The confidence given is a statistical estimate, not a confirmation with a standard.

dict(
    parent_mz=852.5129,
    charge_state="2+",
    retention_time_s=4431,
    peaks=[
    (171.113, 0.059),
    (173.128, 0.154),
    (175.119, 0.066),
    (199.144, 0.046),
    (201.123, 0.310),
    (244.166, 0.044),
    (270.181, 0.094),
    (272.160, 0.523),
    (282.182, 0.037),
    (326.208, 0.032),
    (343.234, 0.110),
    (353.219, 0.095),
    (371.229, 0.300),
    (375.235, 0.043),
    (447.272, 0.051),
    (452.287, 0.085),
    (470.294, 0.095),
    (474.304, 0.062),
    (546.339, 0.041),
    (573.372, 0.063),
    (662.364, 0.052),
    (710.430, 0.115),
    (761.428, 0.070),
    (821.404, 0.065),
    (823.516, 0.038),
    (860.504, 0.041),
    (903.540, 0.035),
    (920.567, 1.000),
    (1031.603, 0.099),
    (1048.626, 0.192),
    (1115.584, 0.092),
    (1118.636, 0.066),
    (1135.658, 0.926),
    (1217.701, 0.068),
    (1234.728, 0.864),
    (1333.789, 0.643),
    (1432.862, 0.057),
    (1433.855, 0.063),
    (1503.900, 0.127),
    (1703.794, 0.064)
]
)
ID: TVAVVVSQPLHVVTVR [0.99]
Modified residues: none | Matched intensity: 94% | Precursor neutral mass: 1703.011 Da
Fragment assignments: {"y1+": 175.119, "y3+": 375.235, "y4+": 474.304, "y5+": 573.372, "y6+": 710.430, "y7+": 823.516, "y8+": 920.567, "y9+": 1048.626, "y10+": 1135.658, "y11+": 1234.728, "y12+": 1333.789, "y13+": 1432.862, "y14+": 1503.900, "b2+": 201.123, "b3+": 272.160, "b4+": 371.229, "b5+": 470.294, "y8-NH3+": 903.540, "y9-NH3+": 1031.603, "y10-NH3+": 1118.636, "y11-NH3+": 1217.701, "b4-H2O+": 353.219, "b5-H2O+": 452.287, "a2+": 173.128, "a3+": 244.166, "a4+": 343.234, "int VA": 171.113, "int VV": 199.144, "int VAV": 270.181, "int PLHV": 447.272, "int PLHVV": 546.339, "y13+ iso1": 1433.855}

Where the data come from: Recorded for this sample: organism: Cuerna striata; material: spermatostyles (pooled from several males); extract: SDS-PAGE gel slice, in-gel tryptic digest; fraction: gel slice 4. Proteolysis: trypsin. Data were collected on Orbitrap Fusion Lumos.